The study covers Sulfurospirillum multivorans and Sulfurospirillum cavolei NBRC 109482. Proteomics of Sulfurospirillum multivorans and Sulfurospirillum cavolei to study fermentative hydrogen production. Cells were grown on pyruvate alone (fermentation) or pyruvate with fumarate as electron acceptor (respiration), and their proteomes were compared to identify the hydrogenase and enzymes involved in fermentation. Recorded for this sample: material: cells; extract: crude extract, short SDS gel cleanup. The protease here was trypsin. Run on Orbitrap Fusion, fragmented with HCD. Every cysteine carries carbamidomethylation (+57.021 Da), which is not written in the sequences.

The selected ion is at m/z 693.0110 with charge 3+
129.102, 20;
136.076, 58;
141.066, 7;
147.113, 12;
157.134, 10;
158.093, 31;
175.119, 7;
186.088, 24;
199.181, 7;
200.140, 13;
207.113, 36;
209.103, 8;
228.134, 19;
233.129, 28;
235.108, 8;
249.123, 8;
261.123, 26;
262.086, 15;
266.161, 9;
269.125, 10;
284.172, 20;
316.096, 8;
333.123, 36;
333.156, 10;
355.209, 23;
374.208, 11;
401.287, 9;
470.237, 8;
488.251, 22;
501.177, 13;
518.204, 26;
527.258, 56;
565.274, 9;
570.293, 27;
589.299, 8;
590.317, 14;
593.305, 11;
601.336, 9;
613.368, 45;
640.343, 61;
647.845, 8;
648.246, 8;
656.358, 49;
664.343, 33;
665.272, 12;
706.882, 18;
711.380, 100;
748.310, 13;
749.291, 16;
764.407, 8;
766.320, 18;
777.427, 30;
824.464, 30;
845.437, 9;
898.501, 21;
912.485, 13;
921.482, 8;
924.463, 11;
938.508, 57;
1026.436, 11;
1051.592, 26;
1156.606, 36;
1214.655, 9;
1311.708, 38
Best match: NAM[Oxidation]NAFTPYLNLALGDAHK
Posterior probability: 99%
PTMs: oxidation on M3
Chemical formula: C92H141N25O28S
Error: +0.6 ppm
Explained intensity: 74%
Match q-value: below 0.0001
From protein: 2,3,4,5-tetrahydropyridine-2,6-dicarboxylate N-succinyltransferase (dapD, A0AA86E3B5)
Organism: Sulfurospirillum multivorans
Residues whose order the peaks leave open: N1-A2, N4-A5
Fragment matches: 711.380 [y7+], 640.343 [y6+], 136.076 [imm(Y)], 938.508 [y9+], 527.258 [y5+], 656.358 [y12++], 1311.708 [y12+], 333.123 [b3+], 158.093 [a2+], 824.464 [y8+], 233.129 [int(PY-CO)], 518.204 [b5+], 1051.592 [y10+], 261.123 [int(PY)], 186.088 [b2+], 355.209 [y3+], 488.251 [int(PYLN)], 129.102 [y1-H2O+], 284.172 [y2+], 228.134 [int(LN)], 706.882 [y13++], 766.320 [b7+], 749.291 [b7-NH3+], 262.086 [int(M[Oxidation]N)], 748.310 [b7-H2O+], 200.140 [int(LN-CO)], 501.177 [b5-NH3+], 665.272 [b6+], 147.113 [y1+], 1026.436 [b9+], 374.208 [int(PYL)], 333.156 [int(NAF)], 269.125 [b3-CH4SO+], 1214.655 [y11+], 601.336 [int(PYLNL)], 266.161 [y2-H2O+], 648.246 [b6-NH3+], 647.845 [y12-NH3++], 470.237 [y4+], 249.123 [int(FT)], 209.103 [int(AH)], 921.482 [y9-NH3+], 316.096 [b3-NH3+]